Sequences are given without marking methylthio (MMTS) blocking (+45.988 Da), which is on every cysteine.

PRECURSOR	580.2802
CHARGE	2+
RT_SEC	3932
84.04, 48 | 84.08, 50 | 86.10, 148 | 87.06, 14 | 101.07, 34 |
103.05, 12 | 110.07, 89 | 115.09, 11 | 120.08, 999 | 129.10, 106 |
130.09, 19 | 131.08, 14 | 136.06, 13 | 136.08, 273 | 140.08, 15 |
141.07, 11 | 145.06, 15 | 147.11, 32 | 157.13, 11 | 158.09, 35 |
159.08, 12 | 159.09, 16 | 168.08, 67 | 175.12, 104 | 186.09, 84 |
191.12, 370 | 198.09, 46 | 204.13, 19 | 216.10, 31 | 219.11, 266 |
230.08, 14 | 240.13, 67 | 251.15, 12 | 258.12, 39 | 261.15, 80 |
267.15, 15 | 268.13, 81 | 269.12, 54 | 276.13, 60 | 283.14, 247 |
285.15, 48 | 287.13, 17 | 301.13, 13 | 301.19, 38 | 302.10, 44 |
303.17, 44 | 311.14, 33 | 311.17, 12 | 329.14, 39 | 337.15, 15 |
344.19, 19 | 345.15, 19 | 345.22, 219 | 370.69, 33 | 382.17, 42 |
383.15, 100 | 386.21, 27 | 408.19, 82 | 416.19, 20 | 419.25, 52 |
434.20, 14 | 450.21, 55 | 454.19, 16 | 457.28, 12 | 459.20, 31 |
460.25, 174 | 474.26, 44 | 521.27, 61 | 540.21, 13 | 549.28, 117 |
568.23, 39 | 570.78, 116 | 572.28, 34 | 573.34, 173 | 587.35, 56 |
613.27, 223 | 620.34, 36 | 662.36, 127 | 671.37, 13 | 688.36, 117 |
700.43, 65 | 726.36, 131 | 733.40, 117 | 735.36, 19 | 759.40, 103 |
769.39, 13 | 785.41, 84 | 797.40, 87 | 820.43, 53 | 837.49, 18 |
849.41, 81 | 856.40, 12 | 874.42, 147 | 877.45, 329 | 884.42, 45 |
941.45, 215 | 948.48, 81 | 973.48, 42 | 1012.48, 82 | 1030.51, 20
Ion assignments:
175.12,y_1 +R
303.17,y_3 +GA
450.21,y_4 +M[+15.9949]
613.27,y_5 +Y
726.36,y_6 +I
797.40,y_7 +A
884.42,y_8 +S
941.45,y_9 +G
1012.48,y_10 +A
219.11,b_2 +FA
276.13,b_3 +G
434.20,b_5 +SA
158.09,y_1-17
386.21,y_4-64
549.28,y_5-64
662.36,y_6-64
733.40,y_7-64
820.43,y_8-64
877.45,y_9-64
948.48,y_10-64
258.12,b_3-18
345.15,b_4-18
416.19,b_5-18
191.12,a_2
131.08,SA-28 internal
141.07,SA-18 internal
145.06,GS internal
159.08,SA internal
198.09,AGS-18 internal
216.10,AGS internal
287.13,AGSA internal
86.10,imm. L/I
120.08,imm. F
136.08,imm. Y
Top candidate: FAGSAIYM[+15.9949]GAR (confidence 90%); FAGSAIYMGSR (confidence 5%)
Different peptides fit this precursor.
Modified residues: oxidation on M8
Formula: C51H78N14O15S
Precursor error: -2.9 ppm
Bond coverage: 9 of 10
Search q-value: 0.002
Species: Saccharomyces cerevisiae

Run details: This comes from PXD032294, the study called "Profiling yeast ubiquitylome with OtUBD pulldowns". Organism of origin: Saccharomyces cerevisiae. The sample: material: whole cell lysate, affinity pulldown eluate; medium: YPD; time: mid-exponential phase. Digestion was done with trypsin. The data come from Q Exactive.